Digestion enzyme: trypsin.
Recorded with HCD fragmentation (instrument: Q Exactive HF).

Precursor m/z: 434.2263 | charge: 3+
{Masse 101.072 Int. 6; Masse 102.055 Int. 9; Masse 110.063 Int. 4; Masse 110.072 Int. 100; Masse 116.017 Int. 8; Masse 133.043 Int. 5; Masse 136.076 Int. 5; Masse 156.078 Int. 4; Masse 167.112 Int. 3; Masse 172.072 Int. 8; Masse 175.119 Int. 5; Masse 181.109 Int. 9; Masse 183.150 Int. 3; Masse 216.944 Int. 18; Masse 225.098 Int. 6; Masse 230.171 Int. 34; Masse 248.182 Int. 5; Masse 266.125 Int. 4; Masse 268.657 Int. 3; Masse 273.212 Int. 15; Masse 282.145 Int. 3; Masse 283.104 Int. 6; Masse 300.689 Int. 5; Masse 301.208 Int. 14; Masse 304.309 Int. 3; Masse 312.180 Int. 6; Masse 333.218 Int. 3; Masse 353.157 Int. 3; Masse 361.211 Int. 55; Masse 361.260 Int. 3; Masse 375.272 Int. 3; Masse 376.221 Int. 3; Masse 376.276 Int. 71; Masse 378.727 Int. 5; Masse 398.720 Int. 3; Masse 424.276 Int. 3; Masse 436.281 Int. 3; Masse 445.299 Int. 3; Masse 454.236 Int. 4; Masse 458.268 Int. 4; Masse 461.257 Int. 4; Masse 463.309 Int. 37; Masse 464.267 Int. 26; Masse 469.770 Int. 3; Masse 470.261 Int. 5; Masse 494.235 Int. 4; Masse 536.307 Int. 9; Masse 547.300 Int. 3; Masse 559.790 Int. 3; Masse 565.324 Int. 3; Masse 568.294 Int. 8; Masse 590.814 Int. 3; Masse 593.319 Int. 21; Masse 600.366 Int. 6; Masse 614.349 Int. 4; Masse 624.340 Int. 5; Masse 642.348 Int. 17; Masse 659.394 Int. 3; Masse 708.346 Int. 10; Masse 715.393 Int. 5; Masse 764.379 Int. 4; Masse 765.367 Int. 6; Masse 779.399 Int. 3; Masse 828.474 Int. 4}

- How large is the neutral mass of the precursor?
  By the relation M = (m/z − 1.00728) × 3, M is 1299.657 Da.

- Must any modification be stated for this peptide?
  Yes. Modification list: a TMT 6/10/11-plex tag on the N-terminus, carbamidomethylation on C6 and a TMT 6/10/11-plex tag on K7.

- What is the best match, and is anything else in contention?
  - [+229.1629]-AYEDGC[+57.0215]K[+229.1629]: 99%

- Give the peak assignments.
  376.28 (y1), 536.31 (y2), 268.66 (y2²⁺), 301.21 (b1), 464.27 (b2), 593.32 (b3), 708.35 (b4), 765.37 (b5), 273.21 (a1), 436.28 (a2), 565.32 (a3), 102.06 (imm. E), 133.04 (imm. C(cam)), 136.08 (imm. Y), 230.17 (cleaved tag)
Likely also present: [+229.1629]-MPPSHQLDHSK[+229.1629], 4+, precursor 434.49. Ions: 458.27 (b2), 463.31 (y2), 600.37 (y3), 642.35 (b4), 715.39 (y4), 828.47 (y5)